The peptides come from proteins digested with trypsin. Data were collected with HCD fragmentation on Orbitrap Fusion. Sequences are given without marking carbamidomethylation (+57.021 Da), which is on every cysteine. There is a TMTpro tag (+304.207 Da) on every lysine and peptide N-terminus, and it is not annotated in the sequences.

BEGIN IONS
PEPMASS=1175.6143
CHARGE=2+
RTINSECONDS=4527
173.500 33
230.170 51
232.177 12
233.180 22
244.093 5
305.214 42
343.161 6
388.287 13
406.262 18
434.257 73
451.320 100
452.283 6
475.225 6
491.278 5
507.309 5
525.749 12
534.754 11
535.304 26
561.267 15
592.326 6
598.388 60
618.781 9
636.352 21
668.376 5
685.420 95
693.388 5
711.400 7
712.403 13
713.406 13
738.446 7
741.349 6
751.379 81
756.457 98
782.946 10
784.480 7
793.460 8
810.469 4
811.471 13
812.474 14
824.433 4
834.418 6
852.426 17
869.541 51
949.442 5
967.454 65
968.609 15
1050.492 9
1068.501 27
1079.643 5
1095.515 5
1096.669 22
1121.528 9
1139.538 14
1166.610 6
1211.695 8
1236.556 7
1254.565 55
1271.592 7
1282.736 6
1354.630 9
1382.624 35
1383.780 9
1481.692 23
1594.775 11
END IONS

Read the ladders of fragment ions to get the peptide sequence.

The precursor ion (m/z 1175.6143, charge 2+) has a neutral mass of 2349.214 Da.

y series | from C-terminus | start H2O + H+ (19.018):
y1 451.320: +432.302 = K(+304.21)
y2 598.388: +147.068 = F
y3 685.420: +87.032 = S
y4 756.457: +71.037 = A
y5 869.541: +113.084 = L/I
y6 968.609: +99.068 = V
y7 1096.669: +128.060 = Q
y8 1211.695: +115.026 = D
y9 1282.736: +71.041 = A
y10 1383.780: +101.044 = T
Taking the last y ion from MH+ leaves 966.44 = a gap (residues unknown)

With a proton (1.007) as the starting point, the b ladder from the N-terminus reads:
b1 434.257: +433.250 = E with the terminal +304.21
b2 535.304: +101.047 = T
b3 636.352: +101.048 = T
b4 751.379: +115.027 = D
b5 852.426: +101.047 = T
b6 967.454: +115.028 = D
b7 1068.501: +101.047 = T
b8 1139.538: +71.037 = A
b9 1254.565: +115.027 = D
b10 1382.624: +128.059 = Q
b11 1481.692: +99.068 = V
b12 1594.775: +113.083 = L/I

The peptide ETTDTDTADQVIASFK is the match, with a theoretical mass of 2349.220 Da. The masses do not tell L from I, so that choice is not read from the ladders.

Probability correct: 99%
Matched peaks:
451.320  y1
598.388  y2
685.420  y3
756.457  y4
869.541  y5
968.609  y6
1096.669  y7
1211.695  y8
1282.736  y9
1383.780  y10
434.257  b1
535.304  b2
636.352  b3
751.379  b4
852.426  b5
967.454  b6
1068.501  b7
1139.538  b8
1254.565  b9
1382.624  b10
1481.692  b11
1594.775  b12
738.446  y4-18
1079.643  y7-17
834.418  b5-18
949.442  b6-18
1050.492  b7-18
1121.528  b8-18
1236.556  b9-18
406.262  a1
507.309  a2
824.433  a5
1354.630  a10
1166.610  precursor-18^2+
244.093  DQ internal
343.161  DQV internal
305.214  whole tag